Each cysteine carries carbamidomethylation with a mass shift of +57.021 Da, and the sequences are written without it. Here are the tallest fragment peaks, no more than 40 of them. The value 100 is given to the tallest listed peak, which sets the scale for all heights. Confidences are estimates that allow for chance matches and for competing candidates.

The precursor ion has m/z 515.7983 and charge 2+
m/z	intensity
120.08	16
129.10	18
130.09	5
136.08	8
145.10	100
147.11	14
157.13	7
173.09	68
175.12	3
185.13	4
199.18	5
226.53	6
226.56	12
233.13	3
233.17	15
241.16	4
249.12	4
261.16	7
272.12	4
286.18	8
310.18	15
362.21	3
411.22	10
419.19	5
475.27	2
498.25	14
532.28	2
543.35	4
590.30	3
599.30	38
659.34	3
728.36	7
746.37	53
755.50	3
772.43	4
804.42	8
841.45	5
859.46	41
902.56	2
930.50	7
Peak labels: 175.12 (y1 +R), 475.27 (y4 +ATQ), 590.30 (y5 +D), 804.42 (y7 +TL), 199.18 (a2)
Top candidate: ILTLDATQR (90%)
Chemical formula: C44H79N13O15; Monoisotopic mass: 1029.5819 Da; Mass error: +0.2 ppm; Matched intensity: 4%; Backbone bonds with an ion: 4 of 8; Source protein: non-specific serine/threonine protein kinase (FOMPIDRAFT_1032387, S8DT84); Location: 64-72; Neutral mass: 1029.582 Da; Order not fixed by the main ion series: T3-L4, A6-Q8
Probable co-eluting peptide: TALFTSTYK (2+), giving 147.11 (y1), 173.09 (b2), 286.18 (b3), 310.18 (y2), 411.22 (y3), 498.25 (y4), 599.30 (y5), 746.37 (y6), 859.46 (y7), 930.50 (y8)

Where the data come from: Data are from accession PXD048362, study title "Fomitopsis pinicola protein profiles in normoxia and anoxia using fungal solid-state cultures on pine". This one is from Fomitopsis pinicola. Protease: trypsin. Analysis was carried out on Orbitrap Exploris 480.